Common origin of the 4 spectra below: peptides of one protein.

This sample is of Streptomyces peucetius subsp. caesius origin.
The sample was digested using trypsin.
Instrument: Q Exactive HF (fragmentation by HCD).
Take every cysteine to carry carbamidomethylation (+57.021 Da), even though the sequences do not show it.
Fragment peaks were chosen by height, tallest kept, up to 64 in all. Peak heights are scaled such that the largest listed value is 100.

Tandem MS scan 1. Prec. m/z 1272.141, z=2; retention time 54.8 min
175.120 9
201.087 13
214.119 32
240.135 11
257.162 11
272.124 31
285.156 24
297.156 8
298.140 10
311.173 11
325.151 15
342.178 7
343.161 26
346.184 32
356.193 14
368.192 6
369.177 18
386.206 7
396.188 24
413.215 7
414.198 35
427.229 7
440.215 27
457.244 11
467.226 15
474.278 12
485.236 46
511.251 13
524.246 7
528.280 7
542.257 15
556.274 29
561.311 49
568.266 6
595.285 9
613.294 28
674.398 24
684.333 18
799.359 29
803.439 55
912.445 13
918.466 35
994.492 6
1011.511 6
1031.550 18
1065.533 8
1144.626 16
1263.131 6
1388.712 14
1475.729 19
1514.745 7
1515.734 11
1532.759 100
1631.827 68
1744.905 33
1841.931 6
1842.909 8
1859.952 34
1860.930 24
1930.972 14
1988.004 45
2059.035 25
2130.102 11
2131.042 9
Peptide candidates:
  AAAAEAAGADIVGSDELIDEISKGNR (confidence 0.99)
Fragment matches:
175.12: y1
201.09: int(AE)
214.12: b3
257.16: a4
272.12: int(AAE)
285.16: b4
343.16: int(AAAE)
346.18: y3
386.21: a5
396.19: b5-H2O
414.20: b5
457.24: a6
467.23: b6-H2O
474.28: y4
485.24: b6
528.28: a7
556.27: b7
561.31: y5
595.29: b8-H2O
613.29: b8
674.40: y6
684.33: b9
799.36: b10
803.44: y7
912.45: b11
918.47: y8
1011.51: b12
1031.55: y9
1065.53: y21^2
1144.63: y10
1263.13: parent-H2O^2
1388.71: y12
1475.73: y13
1514.75: y14-H2O
1515.73: y14-NH3
1532.76: y14
1631.83: y15
1744.91: y16
1841.93: y17-H2O
1842.91: y17-NH3
1859.95: y17
1930.97: y18
1988.00: y19
2059.04: y20

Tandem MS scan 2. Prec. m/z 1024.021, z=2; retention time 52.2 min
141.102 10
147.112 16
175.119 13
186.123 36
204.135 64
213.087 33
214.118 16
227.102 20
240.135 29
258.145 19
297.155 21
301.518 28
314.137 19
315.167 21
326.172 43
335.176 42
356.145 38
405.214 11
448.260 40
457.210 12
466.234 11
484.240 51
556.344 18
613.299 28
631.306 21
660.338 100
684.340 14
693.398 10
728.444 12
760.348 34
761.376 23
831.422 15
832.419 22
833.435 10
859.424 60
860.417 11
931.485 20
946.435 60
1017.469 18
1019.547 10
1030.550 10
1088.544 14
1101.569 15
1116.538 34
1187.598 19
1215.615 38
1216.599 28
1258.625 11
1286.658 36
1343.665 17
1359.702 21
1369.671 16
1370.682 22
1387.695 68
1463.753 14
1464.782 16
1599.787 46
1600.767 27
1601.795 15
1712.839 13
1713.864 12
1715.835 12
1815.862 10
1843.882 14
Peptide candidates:
  GNRLNEFDAVVATPDLMGK (confidence 0.99)
Fragment matches:
147.11: y1
186.12: y2-H2O
204.14: y2
213.09: int(PD)
326.17: int(PDL)
335.18: y3
448.26: y4
457.21: int(PDLM)
660.34: y6
684.34: b6
761.38: y7
831.42: b7
832.42: y8
931.49: y9
946.44: b8
1017.47: b9
1030.55: y10
1088.54: a10
1116.54: b10
1215.62: b11
1286.66: b12
1359.70: a13
1369.67: b13-H2O
1370.68: b13-NH3
1387.70: b13
1599.79: b15
1712.84: b16
1843.88: b17

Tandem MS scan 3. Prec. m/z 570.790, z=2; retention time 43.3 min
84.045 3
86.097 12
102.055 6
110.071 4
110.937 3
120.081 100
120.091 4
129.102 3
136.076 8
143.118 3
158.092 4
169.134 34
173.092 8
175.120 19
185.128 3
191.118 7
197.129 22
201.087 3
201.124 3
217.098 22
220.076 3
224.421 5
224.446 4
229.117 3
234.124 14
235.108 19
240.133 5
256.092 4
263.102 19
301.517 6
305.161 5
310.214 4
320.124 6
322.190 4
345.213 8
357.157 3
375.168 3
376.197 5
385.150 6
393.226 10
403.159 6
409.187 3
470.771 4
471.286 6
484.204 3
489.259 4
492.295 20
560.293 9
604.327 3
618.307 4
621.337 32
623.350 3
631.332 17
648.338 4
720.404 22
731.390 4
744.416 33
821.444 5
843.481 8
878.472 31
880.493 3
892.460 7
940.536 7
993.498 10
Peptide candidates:
  FDGTVEVAFR (confidence 0.99)
Fragment matches:
84.05: immonium E-H2O
102.06: immonium E
120.08: immonium F
158.09: y1-NH3
175.12: y1
201.12: int(TV)
229.12: int(VE)
235.11: a2
263.10: b2
305.16: y2-NH3
320.12: b3
322.19: y2
376.20: y3-NH3
393.23: y3
403.16: b4-H2O
492.30: y4
621.34: y5
720.40: y6
821.44: y7
878.47: y8
993.50: y9
Likely co-fragmented peptide: AEPVLAAWQR/2 at m/z 570.81, with b2 201.09, y3 489.26, y4 560.29, y5 631.33, y6 744.42, y7 843.48, y8 940.54

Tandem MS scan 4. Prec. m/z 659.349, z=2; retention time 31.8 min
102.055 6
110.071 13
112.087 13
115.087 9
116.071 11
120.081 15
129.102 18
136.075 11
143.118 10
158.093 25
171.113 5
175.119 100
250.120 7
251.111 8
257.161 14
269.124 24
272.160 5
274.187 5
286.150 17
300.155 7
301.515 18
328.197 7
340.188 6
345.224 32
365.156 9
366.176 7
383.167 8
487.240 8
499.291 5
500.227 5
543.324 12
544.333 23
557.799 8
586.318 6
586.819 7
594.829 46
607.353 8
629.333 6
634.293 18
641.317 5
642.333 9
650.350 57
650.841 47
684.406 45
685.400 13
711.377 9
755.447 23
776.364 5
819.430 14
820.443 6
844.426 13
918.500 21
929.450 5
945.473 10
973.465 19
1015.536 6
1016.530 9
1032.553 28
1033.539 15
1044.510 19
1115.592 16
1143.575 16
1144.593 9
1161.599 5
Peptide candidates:
  ERNYAPLEAVR (confidence 0.99)
Fragment matches:
102.06: a1
112.09: immonium R-NH3
136.08: immonium Y
143.12: int(AV-CO)
158.09: y1-NH3
171.11: int(AV)
175.12: y1
257.16: y2-NH3
269.12: b2-NH3
274.19: y2
286.15: b2
300.16: int(EAV)
328.20: y3-NH3
340.19: int(PLE)
345.22: y3
366.18: b6^2
383.17: b3-NH3
487.24: b8^2
586.32: y10-NH3^2
586.82: y10-NH3^2+i
594.83: y10^2
634.29: b5
650.35: parent-H2O^2
650.84: parent-NH3^2
684.41: y6
755.45: y7
844.43: b7
918.50: y8
945.47: a8
973.47: b8
1015.54: y9-NH3
1032.55: y9
1044.51: b9
1143.58: b10

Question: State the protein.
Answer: Large ribosomal subunit protein uL1 (rplA, A0ABY6I9X2).

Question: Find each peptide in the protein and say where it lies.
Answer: ERNYAPLEAVR (17-27), FDGTVEVAFR (37-46), AAAAEAAGADIVGSDELIDEISKGNR (83-108), GNRLNEFDAVVATPDLMGK (106-124).

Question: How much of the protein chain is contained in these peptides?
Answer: The peptides cover 63 of the 242 residues, i.e. 26%.